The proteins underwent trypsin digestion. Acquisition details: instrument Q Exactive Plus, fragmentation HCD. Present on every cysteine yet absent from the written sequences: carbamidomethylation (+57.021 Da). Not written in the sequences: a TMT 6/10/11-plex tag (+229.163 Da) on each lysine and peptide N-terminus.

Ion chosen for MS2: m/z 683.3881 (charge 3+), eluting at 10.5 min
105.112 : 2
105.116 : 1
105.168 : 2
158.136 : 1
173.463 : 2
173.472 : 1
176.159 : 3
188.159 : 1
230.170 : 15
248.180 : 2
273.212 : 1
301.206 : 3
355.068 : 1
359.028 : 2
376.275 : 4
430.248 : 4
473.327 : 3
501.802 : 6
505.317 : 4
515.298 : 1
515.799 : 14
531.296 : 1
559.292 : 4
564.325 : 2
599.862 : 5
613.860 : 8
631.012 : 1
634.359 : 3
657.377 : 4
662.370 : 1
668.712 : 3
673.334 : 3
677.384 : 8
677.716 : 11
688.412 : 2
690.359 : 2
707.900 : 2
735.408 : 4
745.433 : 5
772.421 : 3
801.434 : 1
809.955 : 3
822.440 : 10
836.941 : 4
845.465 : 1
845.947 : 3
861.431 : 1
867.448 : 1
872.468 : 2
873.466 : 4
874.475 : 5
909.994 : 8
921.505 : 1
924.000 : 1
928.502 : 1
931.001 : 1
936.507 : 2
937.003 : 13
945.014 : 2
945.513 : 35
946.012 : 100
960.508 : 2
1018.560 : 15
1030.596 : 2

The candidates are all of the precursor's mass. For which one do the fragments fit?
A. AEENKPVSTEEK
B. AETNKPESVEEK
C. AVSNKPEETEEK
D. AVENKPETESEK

Answer: A
Per candidate, the matched b and y ions number 23 for A, 12 for B, 10 for C and 8 for D.

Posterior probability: 99%
Identified fragments: 230.170: tag ion, 273.212: a1, 301.206: b1, 376.275: y1, 430.248: b2, 505.317: y2, 515.799: b5^2+, 531.296: a3, 559.292: b3, 564.325: b6^2+, 613.860: b7^2+, 634.359: y3, 657.377: b8^2+, 673.334: b4, 677.384: precursor-H2O^3+, 677.716: precursor-NH3^3+, 688.412: y8^2+, 707.900: b9^2+, 735.408: y4, 745.433: y9^2+, 772.421: b10^2+, 801.434: y10-NH3^2+, 809.955: y10^2+, 822.440: y5, 836.941: b11^2+, 874.475: y11^2+, 921.505: y6, 1018.560: y7, 1030.596: b5